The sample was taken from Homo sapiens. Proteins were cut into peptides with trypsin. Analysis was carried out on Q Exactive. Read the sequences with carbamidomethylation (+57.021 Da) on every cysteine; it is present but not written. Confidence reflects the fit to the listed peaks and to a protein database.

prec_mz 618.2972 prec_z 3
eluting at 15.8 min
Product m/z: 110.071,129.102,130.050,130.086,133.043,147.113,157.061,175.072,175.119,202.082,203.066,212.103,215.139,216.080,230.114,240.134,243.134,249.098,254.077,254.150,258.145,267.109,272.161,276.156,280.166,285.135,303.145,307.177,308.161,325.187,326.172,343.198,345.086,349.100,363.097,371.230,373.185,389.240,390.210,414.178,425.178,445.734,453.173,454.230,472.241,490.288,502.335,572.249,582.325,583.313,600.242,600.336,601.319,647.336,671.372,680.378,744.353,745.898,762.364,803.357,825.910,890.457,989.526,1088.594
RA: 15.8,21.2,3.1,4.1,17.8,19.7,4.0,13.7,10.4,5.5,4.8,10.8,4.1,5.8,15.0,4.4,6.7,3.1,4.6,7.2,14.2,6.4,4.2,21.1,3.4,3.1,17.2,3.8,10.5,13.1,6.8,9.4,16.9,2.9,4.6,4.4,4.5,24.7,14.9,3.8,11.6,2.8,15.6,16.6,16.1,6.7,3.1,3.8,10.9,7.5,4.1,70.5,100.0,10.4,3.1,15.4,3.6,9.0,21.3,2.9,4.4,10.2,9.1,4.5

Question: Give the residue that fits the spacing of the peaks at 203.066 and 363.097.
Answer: Between the peaks lies a gap of 160.031, matching cysteine (C) with carbamidomethylation, for which the residue mass is 160.031.

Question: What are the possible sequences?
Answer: DSCMGTLVVKN[Deamidated]GGKEEK
Estimated confidence: confident

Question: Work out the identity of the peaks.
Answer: 762.364 -> y7, 129.102 -> y1-H2O, 276.156 -> y2, 147.113 -> y1, 133.043 -> imm. C(cam), 345.086 -> b3-H2O, 680.378 -> y13²⁺, 258.145 -> y2-H2O, 175.072 -> a2, 647.336 -> y6, 890.457 -> y8, 343.198 -> int. VKN[Deamidated], 989.526 -> y9, 745.898 -> y14²⁺, 254.150 -> int. GTL-H2O, 203.066 -> b2, 363.097 -> b3, 1088.594 -> y10, 825.910 -> y15²⁺, 371.230 -> int. GTLV, 272.161 -> int. GTL, 130.086 -> y1-NH3, 744.353 -> y7-H2O, 671.372 -> y13-H2O²⁺, 349.100 -> int. CMG, 445.734 -> y8²⁺

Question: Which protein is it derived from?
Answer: Complement C3 (C3, Q2UVX4, Bos taurus), residues 555 to 571.

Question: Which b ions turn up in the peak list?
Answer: b2 and b3.

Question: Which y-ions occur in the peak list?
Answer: y1, y2, y6, y7, y8, y9, y10, y13, y14 and y15.